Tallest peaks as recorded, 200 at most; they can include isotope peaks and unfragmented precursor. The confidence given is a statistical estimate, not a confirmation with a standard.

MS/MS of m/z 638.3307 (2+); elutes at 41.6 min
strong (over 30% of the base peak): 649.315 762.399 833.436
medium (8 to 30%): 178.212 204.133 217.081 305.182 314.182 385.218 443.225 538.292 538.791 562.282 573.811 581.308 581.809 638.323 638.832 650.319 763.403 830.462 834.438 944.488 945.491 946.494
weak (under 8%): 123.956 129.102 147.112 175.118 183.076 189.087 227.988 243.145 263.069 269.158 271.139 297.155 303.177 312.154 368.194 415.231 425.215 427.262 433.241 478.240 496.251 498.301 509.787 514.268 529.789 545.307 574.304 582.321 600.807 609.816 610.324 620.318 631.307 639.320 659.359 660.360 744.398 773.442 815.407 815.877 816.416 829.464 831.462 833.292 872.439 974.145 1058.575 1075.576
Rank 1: (ac)-SAK(gg)AISEQTGK [0.99]
Chemical formula: C52H90N16O21
Mass error: +0.2 ppm
From protein: ATP-citrate synthase (ACLY, P53396)
Neutral mass: 1274.647 Da
Explained peaks:
mz,ion
147.112,y1
204.133,y2
305.182,y3
433.241,y4
562.282,y5
649.315,y6
762.399,y7
833.436,y8
1075.576,y9
538.292,y9++
573.811,y10++
443.225,b3
514.268,b4
129.102,y1-H2O
631.307,y6-H2O
744.398,y7-H2O
183.076,b2-H2O
425.215,b3-H2O
496.251,b4-H2O
415.231,a3
189.087,internal-SE-CO
217.081,internal-SE
314.182,internal-AK(gg)
385.218,internal-AK(gg)A
498.301,internal-AK(gg)AI
538.791,y9++ isotope
650.319,y6 isotope
763.403,y7 isotope
834.438,y8 isotope

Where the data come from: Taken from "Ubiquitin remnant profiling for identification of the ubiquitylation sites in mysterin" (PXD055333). Material from Homo sapiens was analysed. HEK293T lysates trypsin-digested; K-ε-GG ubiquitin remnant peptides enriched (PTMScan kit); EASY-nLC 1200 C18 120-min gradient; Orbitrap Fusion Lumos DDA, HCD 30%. The protein sample was treated with trypsin for digestion. How were the spectra acquired? On Orbitrap Fusion Lumos, using HCD.